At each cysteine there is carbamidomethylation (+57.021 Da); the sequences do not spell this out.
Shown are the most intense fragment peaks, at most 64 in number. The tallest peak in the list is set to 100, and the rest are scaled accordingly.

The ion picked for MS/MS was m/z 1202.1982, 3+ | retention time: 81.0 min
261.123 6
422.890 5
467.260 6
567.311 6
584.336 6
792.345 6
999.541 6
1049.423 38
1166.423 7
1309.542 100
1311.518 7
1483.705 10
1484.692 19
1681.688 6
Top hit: SLLGNVVTSQPCGTCEGYGTTIPYPCGTCGGQGR
Est. probability: 60%
What each peak is:
261.123 6 PY internal
422.890 5 unknown
467.260 6 b5-18
567.311 6 b6-17
584.336 6 b6
792.345 6 y8
999.541 6 b10
1049.423 38 y10
1166.423 7 unknown
1309.542 100 y12
1311.518 7 unknown
1483.705 10 unknown
1484.692 19 unknown
1681.688 6 unknown

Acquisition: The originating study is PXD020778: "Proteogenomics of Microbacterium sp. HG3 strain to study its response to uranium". The material is from Microbacterium sp. Digestion enzyme: trypsin. Acquisition instrument: Q Exactive HF.